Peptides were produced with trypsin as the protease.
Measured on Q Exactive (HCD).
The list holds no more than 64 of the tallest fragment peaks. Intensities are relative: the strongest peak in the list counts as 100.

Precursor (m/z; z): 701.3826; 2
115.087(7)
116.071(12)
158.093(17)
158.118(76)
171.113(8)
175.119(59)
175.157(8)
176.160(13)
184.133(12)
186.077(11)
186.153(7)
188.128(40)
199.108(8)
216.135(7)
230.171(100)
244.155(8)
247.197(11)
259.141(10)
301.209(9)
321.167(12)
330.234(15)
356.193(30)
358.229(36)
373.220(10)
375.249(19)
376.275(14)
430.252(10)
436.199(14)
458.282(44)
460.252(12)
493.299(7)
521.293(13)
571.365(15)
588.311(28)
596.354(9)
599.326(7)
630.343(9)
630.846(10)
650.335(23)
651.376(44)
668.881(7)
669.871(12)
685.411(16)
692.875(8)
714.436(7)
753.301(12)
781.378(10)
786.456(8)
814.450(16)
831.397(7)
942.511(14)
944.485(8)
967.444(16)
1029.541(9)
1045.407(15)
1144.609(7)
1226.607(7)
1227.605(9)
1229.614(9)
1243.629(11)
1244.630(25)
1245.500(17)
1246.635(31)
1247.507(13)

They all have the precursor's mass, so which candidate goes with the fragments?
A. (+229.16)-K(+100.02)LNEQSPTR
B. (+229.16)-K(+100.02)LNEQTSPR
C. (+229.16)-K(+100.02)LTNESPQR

A
b and y ion matches: 12 for A, 10 for B and 6 for C.

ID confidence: high, 90%
Ion assignments: 230.171 is tag ion | 175.119 is y1 | 458.282 is b1 | 356.193 is y3-NH3 | 588.311 is y5 | 158.093 is y1-NH3 | 814.450 is b4 | 685.411 is b3 | 571.365 is b2 | 942.511 is b5 | 460.252 is y4 | 259.141 is y2-NH3 | 373.220 is y3 | 1029.541 is b6 | 944.485 is y8 | 786.456 is a4 | 831.397 is y7